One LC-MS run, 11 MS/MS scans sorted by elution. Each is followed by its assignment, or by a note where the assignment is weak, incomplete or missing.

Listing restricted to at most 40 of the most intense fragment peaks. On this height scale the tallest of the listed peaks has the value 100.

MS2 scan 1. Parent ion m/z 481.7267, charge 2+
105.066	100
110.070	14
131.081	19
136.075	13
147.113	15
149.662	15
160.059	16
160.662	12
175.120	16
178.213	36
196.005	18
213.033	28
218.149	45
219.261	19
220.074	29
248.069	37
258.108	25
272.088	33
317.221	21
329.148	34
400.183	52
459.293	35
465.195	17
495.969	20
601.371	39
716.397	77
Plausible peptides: no reliable match

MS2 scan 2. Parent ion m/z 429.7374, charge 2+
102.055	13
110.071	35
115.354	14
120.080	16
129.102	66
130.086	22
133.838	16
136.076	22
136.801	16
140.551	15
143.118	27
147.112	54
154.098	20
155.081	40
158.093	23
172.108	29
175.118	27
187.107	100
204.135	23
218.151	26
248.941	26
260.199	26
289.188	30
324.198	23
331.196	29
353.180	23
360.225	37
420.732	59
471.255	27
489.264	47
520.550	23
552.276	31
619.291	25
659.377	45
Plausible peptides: {"QAGLEAAAK": "secure"}
Interpreted peaks: 129.102 is y(1)-H2O+, 420.732 is prec-H2O++, 147.112 is y(1)+, 489.264 is y(5)+, 659.377 is y(7)+, 360.225 is y(4)+, 552.276 is b(6)-H2O+, 289.188 is y(3)+, 172.108 is a(2)+, 471.255 is y(5)-H2O+, 218.151 is y(2)+, 353.180 is b(4)-NH3+, 130.086 is y(1)-NH3+, 102.055 is Imm-E

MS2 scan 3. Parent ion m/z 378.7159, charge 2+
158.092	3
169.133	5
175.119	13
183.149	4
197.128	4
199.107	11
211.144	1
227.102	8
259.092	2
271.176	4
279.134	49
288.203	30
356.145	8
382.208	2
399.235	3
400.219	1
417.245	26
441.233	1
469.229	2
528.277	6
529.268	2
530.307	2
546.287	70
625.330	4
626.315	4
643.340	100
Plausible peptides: {"LPGENVK": "outside chance", "LPEGNVK": "outside chance"}
These differ by one swap of neighbours.
Interpreted peaks (first sequence): 643.340 is y(6)+, 546.287 is y(5)+, 528.277 is y(5)-H2O+, 625.330 is y(6)-H2O+, 626.315 is y(6)-NH3+, 183.149 is a(2)+, 529.268 is y(5)-NH3+, 211.144 is b(2)+

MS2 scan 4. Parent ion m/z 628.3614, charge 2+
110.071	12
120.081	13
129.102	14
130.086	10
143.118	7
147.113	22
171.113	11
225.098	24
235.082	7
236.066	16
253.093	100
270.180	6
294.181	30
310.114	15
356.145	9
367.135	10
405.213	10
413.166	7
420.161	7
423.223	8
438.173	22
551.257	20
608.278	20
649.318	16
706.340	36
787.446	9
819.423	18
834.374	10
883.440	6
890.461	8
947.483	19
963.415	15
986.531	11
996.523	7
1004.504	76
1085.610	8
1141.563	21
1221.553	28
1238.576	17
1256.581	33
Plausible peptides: {"AVAVGHSQVFLK": "uncertain"}
Interpreted peaks: 147.113 is y(1)+, 129.102 is y(1)-H2O+, 120.081 is Imm-F, 110.071 is Imm-H, 171.113 is b(2)+, 130.086 is y(1)-NH3+, 1085.610 is y(10)+, 996.523 is b(10)+, 143.118 is a(2)+

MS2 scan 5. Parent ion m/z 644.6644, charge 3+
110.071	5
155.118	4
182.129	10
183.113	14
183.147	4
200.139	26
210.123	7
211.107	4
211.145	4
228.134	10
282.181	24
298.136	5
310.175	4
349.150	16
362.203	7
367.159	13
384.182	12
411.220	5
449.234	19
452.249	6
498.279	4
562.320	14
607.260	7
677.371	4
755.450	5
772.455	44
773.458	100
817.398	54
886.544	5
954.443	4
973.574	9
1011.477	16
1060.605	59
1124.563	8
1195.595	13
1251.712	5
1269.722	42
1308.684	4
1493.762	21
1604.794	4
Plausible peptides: no peptide assigned

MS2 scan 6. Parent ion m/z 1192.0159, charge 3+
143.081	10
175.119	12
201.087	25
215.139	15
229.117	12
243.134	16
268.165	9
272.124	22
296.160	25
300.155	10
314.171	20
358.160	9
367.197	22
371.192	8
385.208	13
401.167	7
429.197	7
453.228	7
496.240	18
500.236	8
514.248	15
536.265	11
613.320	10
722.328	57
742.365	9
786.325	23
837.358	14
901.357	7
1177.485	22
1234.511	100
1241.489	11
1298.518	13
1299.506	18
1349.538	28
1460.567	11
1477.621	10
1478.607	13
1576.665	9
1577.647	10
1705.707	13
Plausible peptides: none found

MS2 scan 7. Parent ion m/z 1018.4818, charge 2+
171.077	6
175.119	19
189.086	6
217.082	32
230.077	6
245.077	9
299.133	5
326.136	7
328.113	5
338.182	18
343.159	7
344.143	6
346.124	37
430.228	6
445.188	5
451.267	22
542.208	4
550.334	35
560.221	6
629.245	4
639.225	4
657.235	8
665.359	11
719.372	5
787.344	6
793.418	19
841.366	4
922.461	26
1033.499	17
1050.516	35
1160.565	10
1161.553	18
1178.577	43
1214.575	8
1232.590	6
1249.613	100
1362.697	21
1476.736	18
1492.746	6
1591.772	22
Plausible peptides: {"TDEVDNLAQQEQDVLYR": "secure"}
Interpreted peaks: 1249.613 is y(10)+, 1178.577 is y(9)+, 346.124 is b(3)+, 1050.516 is y(8)+, 550.334 is y(4)+, 217.082 is b(2)+, 922.461 is y(7)+, 1591.772 is y(13)+, 451.267 is y(3)+, 1362.697 is y(11)+, 793.418 is y(6)+, 175.119 is y(1)+, 1476.736 is y(12)+, 1161.553 is y(9)-NH3+, 338.182 is y(2)+, 1033.499 is y(8)-NH3+, 665.359 is y(5)+, 1160.565 is y(9)-H2O+, 245.077 is int. DE, 657.235 is b(6)-NH3+, 343.159 is int. DNL, 326.136 is int. DEV-H2O, 1232.590 is y(10)-NH3+, 787.344 is b(7)+, 560.221 is b(5)+, 230.077 is int. DN, 189.086 is a(2)+, 344.143 is int. DEV, 328.113 is b(3)-H2O+, 445.188 is b(4)+, 542.208 is b(5)-H2O+

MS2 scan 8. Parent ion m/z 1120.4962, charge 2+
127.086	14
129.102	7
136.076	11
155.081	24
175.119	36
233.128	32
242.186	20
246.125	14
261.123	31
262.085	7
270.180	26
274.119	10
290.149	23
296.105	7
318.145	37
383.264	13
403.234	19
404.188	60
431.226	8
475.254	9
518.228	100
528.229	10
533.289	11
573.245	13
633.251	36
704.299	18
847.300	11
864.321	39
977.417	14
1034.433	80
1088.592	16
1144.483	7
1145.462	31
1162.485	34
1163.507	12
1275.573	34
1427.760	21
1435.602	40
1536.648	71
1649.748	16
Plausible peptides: no peptide assigned

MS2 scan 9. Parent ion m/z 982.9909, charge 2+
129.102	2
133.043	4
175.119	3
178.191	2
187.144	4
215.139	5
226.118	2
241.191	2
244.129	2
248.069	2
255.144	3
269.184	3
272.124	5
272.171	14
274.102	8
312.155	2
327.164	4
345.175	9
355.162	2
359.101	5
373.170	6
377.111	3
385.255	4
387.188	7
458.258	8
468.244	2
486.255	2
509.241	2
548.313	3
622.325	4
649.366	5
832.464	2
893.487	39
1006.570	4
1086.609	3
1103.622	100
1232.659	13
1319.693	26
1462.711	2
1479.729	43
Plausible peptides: {"LTDGVC[+57.0215]SEPLPFTYLPR": "secure"}
Interpreted peaks: 1103.622 is y(9)+, 1479.729 is y(12)+, 893.487 is y(7)+, 1319.693 is y(11)+, 272.171 is y(2)+, 1232.659 is y(10)+, 458.258 is a(5)+, 274.102 is int. TDG, 387.188 is b(4)+, 373.170 is int. TDGV, 272.124 is int. DGV, 649.366 is y(5)+, 359.101 is int. C[+57.0215]SE-H2O, 215.139 is b(2)+, 385.255 is y(3)+, 133.043 is Imm-C(cam), 1006.570 is y(8)+, 187.144 is a(2)+, 622.325 is int. PFTYL, 255.144 is y(2)-NH3+, 377.111 is int. C[+57.0215]SE, 548.313 is y(4)+, 175.119 is y(1)+, 509.241 is int. PFTY, 468.244 is b(5)-H2O+, 248.069 is int. C[+57.0215]S, 486.255 is b(5)+, 1462.711 is y(12)-NH3+, 312.155 is b(3)-H2O+

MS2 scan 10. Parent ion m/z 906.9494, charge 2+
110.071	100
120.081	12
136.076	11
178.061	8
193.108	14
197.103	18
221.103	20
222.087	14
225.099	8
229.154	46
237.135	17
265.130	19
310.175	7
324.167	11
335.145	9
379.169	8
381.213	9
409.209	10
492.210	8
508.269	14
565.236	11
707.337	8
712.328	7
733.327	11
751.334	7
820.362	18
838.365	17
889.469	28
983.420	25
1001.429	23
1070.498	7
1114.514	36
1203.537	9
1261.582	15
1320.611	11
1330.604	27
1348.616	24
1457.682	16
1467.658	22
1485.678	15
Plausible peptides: no reliable match

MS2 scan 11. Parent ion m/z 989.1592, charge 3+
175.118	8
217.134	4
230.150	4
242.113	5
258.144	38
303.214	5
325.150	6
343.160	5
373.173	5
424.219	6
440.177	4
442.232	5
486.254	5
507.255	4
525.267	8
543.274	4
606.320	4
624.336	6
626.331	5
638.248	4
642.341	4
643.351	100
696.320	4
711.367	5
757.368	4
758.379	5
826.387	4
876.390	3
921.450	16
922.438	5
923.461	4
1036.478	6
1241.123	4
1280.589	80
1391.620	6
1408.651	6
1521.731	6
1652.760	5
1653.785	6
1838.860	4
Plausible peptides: no peptide assigned

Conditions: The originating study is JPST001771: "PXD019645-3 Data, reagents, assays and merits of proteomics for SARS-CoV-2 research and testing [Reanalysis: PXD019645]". Recorded for this sample: material: cells. Digested with trypsin. Instrument used: Orbitrap Fusion Lumos.